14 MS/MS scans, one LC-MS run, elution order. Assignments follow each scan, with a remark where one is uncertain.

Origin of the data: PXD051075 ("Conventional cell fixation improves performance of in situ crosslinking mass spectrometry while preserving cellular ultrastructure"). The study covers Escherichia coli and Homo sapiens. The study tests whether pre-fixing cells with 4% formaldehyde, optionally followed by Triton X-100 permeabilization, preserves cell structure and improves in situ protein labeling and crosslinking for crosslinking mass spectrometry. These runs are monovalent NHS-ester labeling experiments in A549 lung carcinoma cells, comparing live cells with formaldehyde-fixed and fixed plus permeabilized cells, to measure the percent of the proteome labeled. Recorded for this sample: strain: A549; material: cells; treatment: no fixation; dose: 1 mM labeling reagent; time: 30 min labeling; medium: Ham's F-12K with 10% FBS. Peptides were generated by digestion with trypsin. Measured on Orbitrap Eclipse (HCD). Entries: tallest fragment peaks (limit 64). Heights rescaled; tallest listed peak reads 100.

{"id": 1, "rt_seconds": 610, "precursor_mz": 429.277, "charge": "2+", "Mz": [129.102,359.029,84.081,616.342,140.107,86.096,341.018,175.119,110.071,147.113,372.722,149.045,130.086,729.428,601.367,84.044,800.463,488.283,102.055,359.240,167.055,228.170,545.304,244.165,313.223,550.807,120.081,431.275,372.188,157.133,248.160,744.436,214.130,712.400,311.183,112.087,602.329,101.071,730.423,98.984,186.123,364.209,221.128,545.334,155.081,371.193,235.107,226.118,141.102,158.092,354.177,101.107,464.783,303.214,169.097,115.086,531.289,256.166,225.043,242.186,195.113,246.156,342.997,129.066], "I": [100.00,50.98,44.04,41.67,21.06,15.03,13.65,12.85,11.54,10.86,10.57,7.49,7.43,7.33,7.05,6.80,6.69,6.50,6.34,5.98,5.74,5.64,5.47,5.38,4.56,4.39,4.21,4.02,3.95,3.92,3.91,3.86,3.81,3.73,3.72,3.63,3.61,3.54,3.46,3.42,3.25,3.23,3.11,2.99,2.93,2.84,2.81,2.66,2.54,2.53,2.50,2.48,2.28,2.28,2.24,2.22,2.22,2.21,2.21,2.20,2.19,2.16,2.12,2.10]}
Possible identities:
* K[+56.0262]KPTVTK (35%)
Peak annotations: 147.113 -> y1, 248.160 -> y2, 545.334 -> y5, 313.223 -> b2, 256.166 -> b4²⁺, 129.102 -> y1-H2O, 130.086 -> y1-NH3, 157.133 -> a1, 84.081 -> Imm-K-NH3, 101.107 -> Imm-K

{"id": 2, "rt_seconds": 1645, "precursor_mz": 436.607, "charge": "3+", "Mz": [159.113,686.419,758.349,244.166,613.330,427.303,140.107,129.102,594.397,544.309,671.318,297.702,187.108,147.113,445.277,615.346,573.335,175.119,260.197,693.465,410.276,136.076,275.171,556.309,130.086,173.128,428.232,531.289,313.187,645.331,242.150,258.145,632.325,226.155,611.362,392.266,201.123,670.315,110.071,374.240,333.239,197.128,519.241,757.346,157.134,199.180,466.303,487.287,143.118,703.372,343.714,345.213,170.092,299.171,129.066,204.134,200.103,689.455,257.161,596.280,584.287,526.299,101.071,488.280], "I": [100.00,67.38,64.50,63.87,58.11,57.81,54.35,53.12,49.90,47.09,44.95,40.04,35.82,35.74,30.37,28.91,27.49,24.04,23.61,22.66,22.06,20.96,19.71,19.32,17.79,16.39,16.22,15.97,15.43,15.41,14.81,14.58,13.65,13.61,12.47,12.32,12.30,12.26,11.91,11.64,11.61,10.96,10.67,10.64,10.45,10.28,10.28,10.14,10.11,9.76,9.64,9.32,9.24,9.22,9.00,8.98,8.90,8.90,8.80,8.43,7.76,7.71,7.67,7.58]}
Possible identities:
* K[+56.0262]PKK[+56.0262]VAGAATPK (70%)
* KPK[+56.0262]K[+56.0262]VAGAATPK (15%)
* K[+56.0262]PK[+56.0262]KVAGAATPK (5%)
Peak annotations under the best match: 147.113 -> y1, 244.166 -> y2, 345.213 -> y3, 487.287 -> y5, 544.309 -> y6, 615.346 -> y7, 410.276 -> b3, 594.397 -> b4, 297.702 -> b4²⁺, 693.465 -> b5, 129.102 -> y1-H2O, 130.086 -> y1-NH3, 226.155 -> y2-H2O, 526.299 -> y6-H2O, 299.171 -> y7-H2O²⁺, 392.266 -> b3-H2O, 197.128 -> b3-NH3²⁺, 374.240 -> b6-NH3²⁺, 157.134 -> a1, 200.103 -> internal AGA

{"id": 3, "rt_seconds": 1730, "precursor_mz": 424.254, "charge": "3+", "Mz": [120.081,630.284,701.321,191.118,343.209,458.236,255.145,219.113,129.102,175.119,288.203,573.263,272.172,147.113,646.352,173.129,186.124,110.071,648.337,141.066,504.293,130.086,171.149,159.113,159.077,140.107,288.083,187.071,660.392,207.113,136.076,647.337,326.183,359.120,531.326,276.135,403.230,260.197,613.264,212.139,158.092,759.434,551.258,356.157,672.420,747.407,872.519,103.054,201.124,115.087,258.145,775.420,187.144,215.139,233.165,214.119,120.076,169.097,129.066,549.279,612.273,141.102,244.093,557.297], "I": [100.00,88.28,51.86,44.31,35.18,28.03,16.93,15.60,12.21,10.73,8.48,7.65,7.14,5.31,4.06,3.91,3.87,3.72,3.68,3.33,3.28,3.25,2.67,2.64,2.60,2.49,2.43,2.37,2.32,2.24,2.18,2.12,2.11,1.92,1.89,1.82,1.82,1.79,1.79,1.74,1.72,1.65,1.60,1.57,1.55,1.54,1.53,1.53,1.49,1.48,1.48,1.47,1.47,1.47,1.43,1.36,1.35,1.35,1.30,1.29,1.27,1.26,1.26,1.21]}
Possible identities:
* GKNVLIN[+0.9840]KDIR (98%)
Peak annotations: 175.119 -> y1, 288.203 -> y2, 403.230 -> y3, 531.326 -> y4, 646.352 -> y5, 759.434 -> y6, 872.519 -> y7, 186.124 -> b2, 158.092 -> y1-NH3, 169.097 -> b2-NH3, 191.118 -> b4-H2O²⁺, 272.172 -> a3

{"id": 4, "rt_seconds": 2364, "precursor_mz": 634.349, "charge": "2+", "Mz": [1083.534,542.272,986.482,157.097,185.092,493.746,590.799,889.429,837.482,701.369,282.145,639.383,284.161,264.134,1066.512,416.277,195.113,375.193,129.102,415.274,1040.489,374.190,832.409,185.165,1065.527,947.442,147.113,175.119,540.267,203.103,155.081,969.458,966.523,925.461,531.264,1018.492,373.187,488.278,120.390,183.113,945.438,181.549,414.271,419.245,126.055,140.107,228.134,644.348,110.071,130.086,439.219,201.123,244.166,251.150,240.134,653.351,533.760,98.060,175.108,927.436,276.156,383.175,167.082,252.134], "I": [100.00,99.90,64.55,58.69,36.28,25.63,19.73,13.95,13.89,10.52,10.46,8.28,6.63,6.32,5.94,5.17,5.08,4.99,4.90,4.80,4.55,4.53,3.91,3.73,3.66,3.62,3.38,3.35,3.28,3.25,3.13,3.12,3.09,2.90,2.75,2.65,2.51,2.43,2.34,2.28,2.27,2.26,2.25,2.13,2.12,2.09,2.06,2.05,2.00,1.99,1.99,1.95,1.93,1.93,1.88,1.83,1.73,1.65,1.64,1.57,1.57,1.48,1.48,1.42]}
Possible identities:
* TTVEPTPGK[+56.0262]GPK (40%)
Peak annotations: 147.113 -> y1, 244.166 -> y2, 639.383 -> y6, 837.482 -> y8, 419.245 -> y8²⁺, 966.523 -> y9, 203.103 -> b2, 129.102 -> y1-H2O, 130.086 -> y1-NH3, 185.092 -> b2-H2O, 284.161 -> b3-H2O, 175.108 -> a2

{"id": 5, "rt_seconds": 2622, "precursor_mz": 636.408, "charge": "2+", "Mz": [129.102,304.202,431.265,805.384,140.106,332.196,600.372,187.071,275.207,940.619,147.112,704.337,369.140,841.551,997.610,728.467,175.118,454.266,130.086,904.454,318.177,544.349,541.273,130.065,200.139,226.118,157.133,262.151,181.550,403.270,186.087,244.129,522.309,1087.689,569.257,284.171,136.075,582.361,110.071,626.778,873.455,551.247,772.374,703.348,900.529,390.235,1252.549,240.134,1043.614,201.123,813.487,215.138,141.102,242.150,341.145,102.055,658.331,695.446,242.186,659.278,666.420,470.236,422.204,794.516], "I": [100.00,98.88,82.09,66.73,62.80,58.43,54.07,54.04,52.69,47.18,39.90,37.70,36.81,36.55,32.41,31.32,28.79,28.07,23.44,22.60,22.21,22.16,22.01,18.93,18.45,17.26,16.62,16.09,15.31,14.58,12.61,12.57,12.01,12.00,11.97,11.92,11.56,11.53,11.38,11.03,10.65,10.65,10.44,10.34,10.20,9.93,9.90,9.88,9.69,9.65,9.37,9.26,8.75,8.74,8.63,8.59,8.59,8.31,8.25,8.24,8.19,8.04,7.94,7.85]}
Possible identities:
* K[+56.0262]FVIKPIDKK (90%)
Peak annotations: 147.112 -> y1, 275.207 -> y2, 390.235 -> y3, 600.372 -> y5, 728.467 -> y6, 841.551 -> y7, 940.619 -> y8, 1087.689 -> y9, 332.196 -> b2, 431.265 -> b3, 544.349 -> b4, 997.610 -> b8, 129.102 -> y1-H2O, 130.086 -> y1-NH3, 582.361 -> y5-H2O, 157.133 -> a1, 304.202 -> a2, 403.270 -> a3, 242.186 -> internal IK, 244.129 -> internal DK, 454.266 -> internal KPID

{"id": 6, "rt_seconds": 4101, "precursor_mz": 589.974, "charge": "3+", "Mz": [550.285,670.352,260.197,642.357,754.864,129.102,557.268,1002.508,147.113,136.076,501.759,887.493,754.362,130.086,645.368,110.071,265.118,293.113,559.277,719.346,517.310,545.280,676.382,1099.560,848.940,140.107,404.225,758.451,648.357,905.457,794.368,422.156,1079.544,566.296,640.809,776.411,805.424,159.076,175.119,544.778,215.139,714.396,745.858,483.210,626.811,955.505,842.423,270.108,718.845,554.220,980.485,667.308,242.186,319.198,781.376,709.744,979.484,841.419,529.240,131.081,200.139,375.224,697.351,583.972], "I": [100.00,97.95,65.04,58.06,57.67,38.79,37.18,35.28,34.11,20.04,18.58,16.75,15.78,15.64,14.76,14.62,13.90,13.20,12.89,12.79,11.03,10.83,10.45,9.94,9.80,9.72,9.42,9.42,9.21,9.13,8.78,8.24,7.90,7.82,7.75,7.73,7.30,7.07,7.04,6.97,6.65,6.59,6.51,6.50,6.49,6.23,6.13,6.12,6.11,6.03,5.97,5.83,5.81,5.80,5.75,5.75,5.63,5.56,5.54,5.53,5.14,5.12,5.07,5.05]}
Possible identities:
* ASEEHLKQH[+57.0215]YIDLK (35%)
* ASEEHLK[+57.0215]QHYIDLK (35%)
Peak annotations under the best match: 147.113 -> y1, 260.197 -> y2, 375.224 -> y3, 676.382 -> y10²⁺, 805.424 -> y12²⁺, 848.940 -> y13²⁺, 566.296 -> y13³⁺, 159.076 -> b2, 554.220 -> b5, 667.308 -> b6, 559.277 -> b9²⁺, 640.809 -> b10²⁺, 697.351 -> b11²⁺, 754.864 -> b12²⁺, 129.102 -> y1-H2O, 130.086 -> y1-NH3, 242.186 -> y2-H2O, 955.505 -> y7-H2O, 270.108 -> b3-H2O, 905.457 -> b8-H2O, 745.858 -> b12-H2O²⁺, 131.081 -> a2, 583.972 -> prec-H2O³⁺, 110.071 -> Imm-H, 136.076 -> Imm-Y

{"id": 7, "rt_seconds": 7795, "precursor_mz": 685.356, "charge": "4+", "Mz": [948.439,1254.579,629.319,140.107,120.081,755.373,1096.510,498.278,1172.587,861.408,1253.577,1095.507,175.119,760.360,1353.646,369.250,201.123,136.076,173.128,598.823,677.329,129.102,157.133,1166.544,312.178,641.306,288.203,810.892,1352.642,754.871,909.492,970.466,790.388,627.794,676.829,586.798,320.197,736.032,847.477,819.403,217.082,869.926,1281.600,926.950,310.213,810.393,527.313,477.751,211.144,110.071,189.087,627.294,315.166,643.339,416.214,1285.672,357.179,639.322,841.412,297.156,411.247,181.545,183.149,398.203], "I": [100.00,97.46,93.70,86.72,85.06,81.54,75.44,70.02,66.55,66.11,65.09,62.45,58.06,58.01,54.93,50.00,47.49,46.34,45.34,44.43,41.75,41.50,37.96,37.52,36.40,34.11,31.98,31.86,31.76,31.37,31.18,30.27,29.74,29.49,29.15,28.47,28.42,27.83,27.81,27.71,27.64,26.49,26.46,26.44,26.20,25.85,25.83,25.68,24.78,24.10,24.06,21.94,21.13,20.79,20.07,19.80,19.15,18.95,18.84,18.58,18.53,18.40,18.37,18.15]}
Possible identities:
* ALK[+56.0262]YFLQATHVQPDDIGAHMNVGR as its M+1 isotope (40%)
Peak annotations: 175.119 -> y1, 357.179 -> y6²⁺, 841.412 -> y8, 477.751 -> y9²⁺, 1281.600 -> y12, 641.306 -> y12²⁺, 754.871 -> y14²⁺, 736.032 -> y20³⁺, 790.388 -> y21³⁺, 369.250 -> b3, 1166.544 -> y11-H2O, 157.133 -> a2, 110.071 -> Imm-H, 120.081 -> Imm-F, 136.076 -> Imm-Y, 755.373 -> y14²⁺+i

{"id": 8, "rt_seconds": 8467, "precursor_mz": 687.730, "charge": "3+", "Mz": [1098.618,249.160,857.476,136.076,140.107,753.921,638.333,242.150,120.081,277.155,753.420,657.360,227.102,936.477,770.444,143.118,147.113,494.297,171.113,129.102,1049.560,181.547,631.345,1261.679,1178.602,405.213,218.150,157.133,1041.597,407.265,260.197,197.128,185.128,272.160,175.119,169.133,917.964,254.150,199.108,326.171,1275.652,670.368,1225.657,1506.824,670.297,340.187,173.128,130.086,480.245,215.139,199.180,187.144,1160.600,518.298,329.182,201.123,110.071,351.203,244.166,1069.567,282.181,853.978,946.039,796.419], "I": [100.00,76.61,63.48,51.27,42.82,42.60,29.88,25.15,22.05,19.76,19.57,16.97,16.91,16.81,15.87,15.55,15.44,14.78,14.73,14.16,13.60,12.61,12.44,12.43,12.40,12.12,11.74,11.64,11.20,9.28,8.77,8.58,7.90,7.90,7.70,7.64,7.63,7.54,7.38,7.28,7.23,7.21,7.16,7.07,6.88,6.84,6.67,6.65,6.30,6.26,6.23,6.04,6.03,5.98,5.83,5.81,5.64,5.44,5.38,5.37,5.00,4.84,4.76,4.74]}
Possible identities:
* AVAISLPK[+56.0262]GVVEVTHDLQ[+0.9840]K (20%)
* AVAISLPK[+56.0262]GVVEVTHDLQK as its M+1 isotope (10%)
Peak annotations under the best match: 147.113 -> y1, 1069.567 -> y9, 1225.657 -> y11, 1506.824 -> y13, 753.921 -> y13²⁺, 853.978 -> y15²⁺, 946.039 -> y17²⁺, 171.113 -> b2, 242.150 -> b3, 129.102 -> y1-H2O, 130.086 -> y1-NH3, 770.444 -> b15-H2O²⁺, 143.118 -> a2, 110.071 -> Imm-H

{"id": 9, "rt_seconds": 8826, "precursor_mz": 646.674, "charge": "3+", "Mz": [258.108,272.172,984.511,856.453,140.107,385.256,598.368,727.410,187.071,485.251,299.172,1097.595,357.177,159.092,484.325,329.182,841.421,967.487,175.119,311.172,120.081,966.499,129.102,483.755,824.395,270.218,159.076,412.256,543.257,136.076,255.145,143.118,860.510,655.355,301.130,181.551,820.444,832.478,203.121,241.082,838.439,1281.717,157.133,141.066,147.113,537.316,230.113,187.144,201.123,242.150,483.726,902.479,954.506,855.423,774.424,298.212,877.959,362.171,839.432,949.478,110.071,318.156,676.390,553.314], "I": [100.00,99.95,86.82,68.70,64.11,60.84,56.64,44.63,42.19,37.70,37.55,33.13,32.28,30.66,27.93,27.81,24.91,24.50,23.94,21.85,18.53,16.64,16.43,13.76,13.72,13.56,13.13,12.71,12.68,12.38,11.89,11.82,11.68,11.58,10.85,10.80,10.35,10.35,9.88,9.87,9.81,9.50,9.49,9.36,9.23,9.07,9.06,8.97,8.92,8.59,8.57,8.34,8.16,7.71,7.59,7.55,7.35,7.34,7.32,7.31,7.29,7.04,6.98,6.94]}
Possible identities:
* ADAVWNK[+56.0262]IQEENVIPR (90%)
Peak annotations: 175.119 -> y1, 272.172 -> y2, 385.256 -> y3, 484.325 -> y4, 598.368 -> y5, 727.410 -> y6, 856.453 -> y7, 984.511 -> y8, 1097.595 -> y9, 1281.717 -> y10, 187.071 -> b2, 258.108 -> b3, 357.177 -> b4, 543.257 -> b5, 841.421 -> b7, 954.506 -> b8, 255.145 -> y2-NH3, 838.439 -> y7-H2O, 839.432 -> y7-NH3, 966.499 -> y8-H2O, 967.487 -> y8-NH3, 483.755 -> y8-H2O²⁺, 824.395 -> b7-NH3, 159.076 -> a2, 230.113 -> a3, 329.182 -> a4, 242.150 -> internal IQ, 270.218 -> internal K[+56.0262]I-CO, 298.212 -> internal K[+56.0262]I, 299.172 -> internal NK[+56.0262], 301.130 -> internal WN, 412.256 -> internal NK[+56.0262]I, 485.251 -> internal WNK[+56.0262], 159.092 -> Imm-W

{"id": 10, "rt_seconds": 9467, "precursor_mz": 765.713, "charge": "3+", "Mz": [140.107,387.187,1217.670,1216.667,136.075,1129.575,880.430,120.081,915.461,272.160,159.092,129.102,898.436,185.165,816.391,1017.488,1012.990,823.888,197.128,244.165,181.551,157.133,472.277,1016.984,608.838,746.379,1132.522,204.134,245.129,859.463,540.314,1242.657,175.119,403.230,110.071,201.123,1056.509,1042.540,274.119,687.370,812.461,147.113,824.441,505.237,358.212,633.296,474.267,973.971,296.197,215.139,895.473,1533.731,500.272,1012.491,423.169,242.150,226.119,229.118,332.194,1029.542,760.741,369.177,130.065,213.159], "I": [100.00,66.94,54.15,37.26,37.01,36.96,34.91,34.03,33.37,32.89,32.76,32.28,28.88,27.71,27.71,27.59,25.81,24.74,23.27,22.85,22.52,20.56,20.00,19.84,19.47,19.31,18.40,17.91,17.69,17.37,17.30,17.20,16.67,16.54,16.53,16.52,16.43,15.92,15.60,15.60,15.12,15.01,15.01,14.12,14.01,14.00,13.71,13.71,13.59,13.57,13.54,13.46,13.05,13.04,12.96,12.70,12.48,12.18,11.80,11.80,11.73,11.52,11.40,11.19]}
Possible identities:
* K[+56.0262]SDIYVC[+57.0215]MISFAHNVAAQGK (90%)
Peak annotations: 147.113 -> y1, 204.134 -> y2, 332.194 -> y3, 403.230 -> y4, 474.267 -> y5, 824.441 -> y8, 895.473 -> y9, 1042.540 -> y10, 1129.575 -> y11, 1242.657 -> y12, 1533.731 -> y14, 898.436 -> y16²⁺, 1012.491 -> y18²⁺, 272.160 -> b2, 387.187 -> b3, 500.272 -> b4, 129.102 -> y1-H2O, 369.177 -> b3-H2O, 157.133 -> a1, 244.165 -> a2, 472.277 -> a4, 242.150 -> internal VAA, 423.169 -> internal YVC[+57.0215], 110.071 -> Imm-H, 120.081 -> Imm-F, 136.075 -> Imm-Y, 1012.990 -> y18²⁺+i

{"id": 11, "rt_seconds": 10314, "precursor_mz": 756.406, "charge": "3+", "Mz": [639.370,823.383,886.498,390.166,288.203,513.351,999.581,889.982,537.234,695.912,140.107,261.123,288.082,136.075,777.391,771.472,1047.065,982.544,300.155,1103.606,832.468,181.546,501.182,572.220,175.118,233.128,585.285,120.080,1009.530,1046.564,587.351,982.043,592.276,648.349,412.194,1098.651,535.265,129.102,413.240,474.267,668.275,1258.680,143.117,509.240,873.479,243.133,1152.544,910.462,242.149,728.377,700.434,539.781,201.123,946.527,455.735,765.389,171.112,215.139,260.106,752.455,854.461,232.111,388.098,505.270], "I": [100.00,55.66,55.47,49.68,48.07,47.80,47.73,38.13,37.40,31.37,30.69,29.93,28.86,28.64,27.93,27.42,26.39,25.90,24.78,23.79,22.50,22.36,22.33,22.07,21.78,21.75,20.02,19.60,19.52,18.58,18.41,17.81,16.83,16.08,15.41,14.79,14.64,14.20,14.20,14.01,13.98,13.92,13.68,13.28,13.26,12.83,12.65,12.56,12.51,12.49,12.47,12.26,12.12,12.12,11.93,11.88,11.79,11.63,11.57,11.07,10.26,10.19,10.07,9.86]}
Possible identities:
* K[+56.0262]GPGKQEEVC[+57.0215]VIDALLADIR (65%)
* KGPGK[+56.0262]QEEVC[+57.0215]VIDALLADIR (10%)
* [+56.0262]-KGPGKQEEVC[+57.0215]VIDALLADIR (5%)
Peak annotations under the best match: 175.118 -> y1, 288.203 -> y2, 474.267 -> y4, 587.351 -> y5, 700.434 -> y6, 771.472 -> y7, 886.498 -> y8, 999.581 -> y9, 1098.651 -> y10, 1258.680 -> y11, 242.149 -> b2, 910.462 -> b8, 455.735 -> b8²⁺, 1009.530 -> b9, 505.270 -> b9²⁺, 585.285 -> b10²⁺, 1152.544 -> b10-NH3, 300.155 -> internal IDA, 413.240 -> internal IDAL

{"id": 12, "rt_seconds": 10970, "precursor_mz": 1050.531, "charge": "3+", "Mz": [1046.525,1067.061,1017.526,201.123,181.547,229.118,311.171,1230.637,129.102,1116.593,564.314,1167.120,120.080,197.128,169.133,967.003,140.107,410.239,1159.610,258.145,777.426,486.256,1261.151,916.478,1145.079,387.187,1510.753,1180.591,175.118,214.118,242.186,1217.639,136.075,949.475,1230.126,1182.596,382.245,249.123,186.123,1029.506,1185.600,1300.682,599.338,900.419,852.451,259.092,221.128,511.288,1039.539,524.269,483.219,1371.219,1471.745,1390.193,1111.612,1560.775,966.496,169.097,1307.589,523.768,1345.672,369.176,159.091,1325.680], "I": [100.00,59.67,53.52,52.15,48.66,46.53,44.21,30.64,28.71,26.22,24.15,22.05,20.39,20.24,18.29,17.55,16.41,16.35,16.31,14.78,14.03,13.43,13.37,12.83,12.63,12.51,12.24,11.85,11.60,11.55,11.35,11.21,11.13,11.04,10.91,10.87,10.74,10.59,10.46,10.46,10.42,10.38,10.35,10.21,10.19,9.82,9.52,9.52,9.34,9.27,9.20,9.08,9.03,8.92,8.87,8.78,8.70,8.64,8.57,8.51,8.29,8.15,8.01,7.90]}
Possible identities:
* YMNPAIVAPDAFDIIDLSAGGQLTTDQRR as its M+1 isotope (20%)
* LGLSDMNLYDHELVFGVSLK[+56.0262]NMNKAER (20%)
* LGLSDMNLYDHELVFGVSLKNMNK[+56.0262]AER (10%)
Peak annotations under the best match: 175.118 -> y1, 1145.079 -> y21²⁺, 1180.591 -> y22²⁺, 1230.126 -> y23²⁺, 1185.600 -> y11-NH3, 120.080 -> Imm-F, 136.075 -> Imm-Y, 1230.637 -> y23²⁺+i

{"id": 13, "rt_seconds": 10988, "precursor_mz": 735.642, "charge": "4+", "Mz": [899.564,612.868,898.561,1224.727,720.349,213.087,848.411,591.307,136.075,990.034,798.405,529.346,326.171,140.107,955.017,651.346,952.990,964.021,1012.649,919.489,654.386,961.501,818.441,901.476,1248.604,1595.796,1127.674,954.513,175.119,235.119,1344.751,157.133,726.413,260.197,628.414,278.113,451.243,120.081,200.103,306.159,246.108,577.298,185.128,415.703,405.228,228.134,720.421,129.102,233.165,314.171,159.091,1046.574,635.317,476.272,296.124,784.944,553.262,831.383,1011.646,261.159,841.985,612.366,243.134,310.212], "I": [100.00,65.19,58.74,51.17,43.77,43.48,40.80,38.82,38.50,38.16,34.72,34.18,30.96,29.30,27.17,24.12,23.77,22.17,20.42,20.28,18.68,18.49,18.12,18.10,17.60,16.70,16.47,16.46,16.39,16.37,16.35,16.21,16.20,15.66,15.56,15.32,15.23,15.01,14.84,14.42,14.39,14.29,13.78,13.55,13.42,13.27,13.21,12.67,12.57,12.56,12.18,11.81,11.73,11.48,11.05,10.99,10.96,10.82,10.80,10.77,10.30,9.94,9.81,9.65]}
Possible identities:
* KGDYLGK[+56.0262]TVQVVPHITDAIQEWVMR (90%)
Peak annotations: 175.119 -> y1, 306.159 -> y2, 405.228 -> y3, 591.307 -> y4, 720.349 -> y5, 848.411 -> y6, 961.501 -> y7, 1248.604 -> y10, 1595.796 -> y13, 798.405 -> y13²⁺, 577.298 -> b5, 818.441 -> b7, 919.489 -> b8, 1344.751 -> b12, 954.513 -> b17²⁺, 990.034 -> b18²⁺, 1046.574 -> b19²⁺, 831.383 -> y6-NH3, 415.703 -> y6-H2O²⁺, 952.990 -> y16-NH3²⁺, 901.476 -> b8-H2O, 451.243 -> b8-H2O²⁺, 635.317 -> internal PHITDA, 136.075 -> Imm-Y, 159.091 -> Imm-W, 955.017 -> b17²⁺+i

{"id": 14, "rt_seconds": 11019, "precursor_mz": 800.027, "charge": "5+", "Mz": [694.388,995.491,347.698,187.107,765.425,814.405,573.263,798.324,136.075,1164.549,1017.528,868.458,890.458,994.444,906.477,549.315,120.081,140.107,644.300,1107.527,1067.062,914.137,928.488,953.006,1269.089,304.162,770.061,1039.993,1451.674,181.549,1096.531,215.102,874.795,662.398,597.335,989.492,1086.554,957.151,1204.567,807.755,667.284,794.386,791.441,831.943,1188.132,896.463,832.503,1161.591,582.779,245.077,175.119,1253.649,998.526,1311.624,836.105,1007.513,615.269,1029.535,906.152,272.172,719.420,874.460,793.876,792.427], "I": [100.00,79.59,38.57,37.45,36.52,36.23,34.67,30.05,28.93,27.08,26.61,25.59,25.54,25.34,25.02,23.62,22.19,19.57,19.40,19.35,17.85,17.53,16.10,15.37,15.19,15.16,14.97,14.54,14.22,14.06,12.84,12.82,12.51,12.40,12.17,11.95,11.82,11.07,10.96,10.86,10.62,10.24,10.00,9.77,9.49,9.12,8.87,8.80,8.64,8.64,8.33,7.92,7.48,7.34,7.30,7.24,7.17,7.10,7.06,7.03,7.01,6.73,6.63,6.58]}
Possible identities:
* AGLLHNILPSQSTDLHHSVGTELLSLVYK[+56.0262]GIAPGDER as its M+2 isotope (40%)
Peak annotations: 175.119 -> y1, 304.162 -> y2, 573.263 -> y5, 644.300 -> y6, 814.405 -> y8, 998.526 -> y9, 1161.591 -> y10, 719.420 -> b7, 832.503 -> b8, 770.061 -> b22³⁺, 807.755 -> b23³⁺, 874.460 -> b25³⁺, 136.075 -> Imm-Y, 874.795 -> b25³⁺+i